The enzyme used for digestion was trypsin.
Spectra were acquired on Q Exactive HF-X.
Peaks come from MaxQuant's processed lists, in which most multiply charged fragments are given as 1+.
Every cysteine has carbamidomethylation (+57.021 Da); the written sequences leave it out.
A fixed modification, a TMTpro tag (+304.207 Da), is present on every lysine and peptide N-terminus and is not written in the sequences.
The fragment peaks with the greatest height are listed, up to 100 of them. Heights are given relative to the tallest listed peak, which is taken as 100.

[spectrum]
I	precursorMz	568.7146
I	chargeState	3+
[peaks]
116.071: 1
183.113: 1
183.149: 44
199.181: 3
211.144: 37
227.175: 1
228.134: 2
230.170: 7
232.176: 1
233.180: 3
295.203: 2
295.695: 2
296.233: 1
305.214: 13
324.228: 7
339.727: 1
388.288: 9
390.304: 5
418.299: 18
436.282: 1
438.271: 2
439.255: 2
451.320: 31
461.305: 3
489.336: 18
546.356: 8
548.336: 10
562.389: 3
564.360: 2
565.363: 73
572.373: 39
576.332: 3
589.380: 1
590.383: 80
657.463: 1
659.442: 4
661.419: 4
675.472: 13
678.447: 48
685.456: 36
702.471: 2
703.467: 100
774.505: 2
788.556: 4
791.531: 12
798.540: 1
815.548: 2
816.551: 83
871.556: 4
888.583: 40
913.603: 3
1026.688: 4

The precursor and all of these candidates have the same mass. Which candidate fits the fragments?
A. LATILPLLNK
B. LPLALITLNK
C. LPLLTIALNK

It is A, LATILPLLNK.

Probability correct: 99%
Peak identities: int. LP-CO (183.149); int. IL-CO (199.181); int. LP (211.144); int. IL (227.175); int. LN (228.134); intact tag (305.214); int. ILP (324.228); y3++ (339.727); a1 (390.304); b1 (418.299); y5-NH3++ (436.282); int. PLLN (438.271); y1 (451.320); b2 (489.336); y2-NH3 (548.336); a3 (562.389); y2 (565.363); b3-H2O (572.373); b3 (590.383); y3-NH3 (661.419); a4 (675.472); y3 (678.447); b4-H2O (685.456); b4 (703.467); y4-NH3 (774.505); a5 (788.556); y4 (791.531); b5-H2O (798.540); b5 (816.551); y5-NH3 (871.556); y5 (888.583); b6 (913.603); b7 (1026.688)